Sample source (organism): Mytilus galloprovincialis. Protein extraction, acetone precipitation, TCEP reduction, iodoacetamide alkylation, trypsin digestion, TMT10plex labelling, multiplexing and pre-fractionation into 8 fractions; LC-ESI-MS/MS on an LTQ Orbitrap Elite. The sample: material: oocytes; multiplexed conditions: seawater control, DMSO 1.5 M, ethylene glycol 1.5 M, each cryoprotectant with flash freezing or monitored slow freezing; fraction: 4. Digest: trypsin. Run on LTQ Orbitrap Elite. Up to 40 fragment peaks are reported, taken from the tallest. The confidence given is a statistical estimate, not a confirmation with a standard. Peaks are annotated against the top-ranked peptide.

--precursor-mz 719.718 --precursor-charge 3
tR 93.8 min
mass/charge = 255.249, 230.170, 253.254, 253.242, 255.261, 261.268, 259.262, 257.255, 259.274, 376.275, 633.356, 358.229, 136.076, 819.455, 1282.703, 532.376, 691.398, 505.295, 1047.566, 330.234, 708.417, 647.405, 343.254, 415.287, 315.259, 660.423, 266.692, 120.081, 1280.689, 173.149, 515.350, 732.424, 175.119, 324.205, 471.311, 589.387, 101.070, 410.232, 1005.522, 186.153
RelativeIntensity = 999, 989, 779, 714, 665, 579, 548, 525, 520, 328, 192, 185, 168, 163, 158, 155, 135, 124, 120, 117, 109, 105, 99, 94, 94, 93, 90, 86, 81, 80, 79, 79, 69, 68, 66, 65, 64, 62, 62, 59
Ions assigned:
m/z 175.119: y1 +R
m/z 532.376: y2 +K(+229.16)
m/z 266.692: y2++
m/z 647.405: y3 +D
m/z 324.205: y3++
m/z 358.229: b1 +(+229.16)-Q
m/z 505.295: b2 +F
m/z 633.356: b3 +Q
m/z 732.424: b4 +V
m/z 819.455: b5 +S
m/z 1005.522: b7 +GE
m/z 515.350: y2-NH3
m/z 330.234: a1
m/z 101.070: imm(Q)
m/z 120.081: imm(F)
m/z 136.076: imm(Y)
m/z 230.170: intact tag
Matches: {"(+229.16)-QFQVSGEVQYN(+0.98)DK(+229.16)R": "probable", "(+229.16)-QFQVSGEVQ(+0.98)YNDK(+229.16)R": "outside chance"}
Elemental formula: C89[13C]8H151N23[15N]2O30
Monoisotopic mass: 2156.1268 Da
Backbone bonds with an ion: 9 of 13
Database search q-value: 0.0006
Protein match: VWFD domain-containing protein (MGAL_10B092382A, A0A8B6HNF8)
Taxon: Mytilus galloprovincialis
Observed mass: 2156.132 Da
Residues the ladder does not order: G6-E7, V8-N11